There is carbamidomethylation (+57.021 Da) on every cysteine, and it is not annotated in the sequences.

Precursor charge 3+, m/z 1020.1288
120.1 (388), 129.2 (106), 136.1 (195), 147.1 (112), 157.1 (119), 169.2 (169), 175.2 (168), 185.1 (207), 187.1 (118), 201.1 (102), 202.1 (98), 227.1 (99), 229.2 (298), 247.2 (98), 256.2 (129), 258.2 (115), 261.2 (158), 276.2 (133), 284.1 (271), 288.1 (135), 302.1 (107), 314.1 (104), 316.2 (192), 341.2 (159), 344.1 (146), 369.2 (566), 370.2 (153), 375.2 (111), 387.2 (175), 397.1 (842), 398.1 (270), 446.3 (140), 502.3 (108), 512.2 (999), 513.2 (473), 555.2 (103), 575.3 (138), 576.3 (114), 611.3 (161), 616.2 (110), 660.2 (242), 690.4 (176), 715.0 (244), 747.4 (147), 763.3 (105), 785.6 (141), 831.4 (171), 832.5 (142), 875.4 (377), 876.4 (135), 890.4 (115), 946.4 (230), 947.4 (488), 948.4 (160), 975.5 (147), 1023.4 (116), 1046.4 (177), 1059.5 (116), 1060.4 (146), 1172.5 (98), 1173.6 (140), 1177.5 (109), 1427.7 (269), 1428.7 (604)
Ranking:
#1 GIMEGEYDHLPEQ[Deamidated]AFYMVGSIDEAVEK (60%)
#2 GIMEGEYDHLPEQAFYMVGSIDEAVEK selected as M+1 (15%)
A deamidated peptide is hard to tell from a heavier isotope of the unmodified one.
Precursor neutral mass: 3057.365 Da
Assigned peaks under the best match:
120.1 388 imm. F
129.2 106 ?
136.1 195 imm. Y
147.1 112 y1
157.1 119 ?
169.2 169 ?
175.2 168 ?
185.1 207 ?
187.1 118 ?
201.1 102 ?
202.1 98 ?
227.1 99 ?
229.2 298 ?
247.2 98 ?
256.2 129 ?
258.2 115 y2-H2O
261.2 158 ?
276.2 133 y2
284.1 271 b3-H2O
288.1 135 y5++
302.1 107 b3
314.1 104 ?
316.2 192 ?
341.2 159 ?
344.1 146 ?
369.2 566 ?
370.2 153 ?
375.2 111 y3
387.2 175 ?
397.1 842 ?
398.1 270 ?
446.3 140 y4
502.3 108 ?
512.2 999 ?
513.2 473 ?
555.2 103 ?
575.3 138 y5
576.3 114 ?
611.3 161 ?
616.2 110 ?
660.2 242 ?
690.4 176 y6
715.0 244 ?
747.4 147 ?
763.3 105 ?
785.6 141 ?
831.4 171 ?
832.5 142 ?
875.4 377 ?
876.4 135 ?
890.4 115 y8
946.4 230 ?
947.4 488 y9
948.4 160 y9 isotope
975.5 147 ?
1023.4 116 ?
1046.4 177 y10
1059.5 116 ?
1060.4 146 ?
1172.5 98 ?
1173.6 140 ?
1177.5 109 y11
1427.7 269 ?
1428.7 604 ?

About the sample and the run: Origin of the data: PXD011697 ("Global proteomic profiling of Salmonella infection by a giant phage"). The biological source of the sample is Salmonella phage SPN3US. Experimental condition: material: cells; medium: M9CA medium with glucose. The protease here was trypsin. For these measurements the instrument was Orbitrap Fusion Lumos. MS2 resolution: low (0.5 m/z tolerance).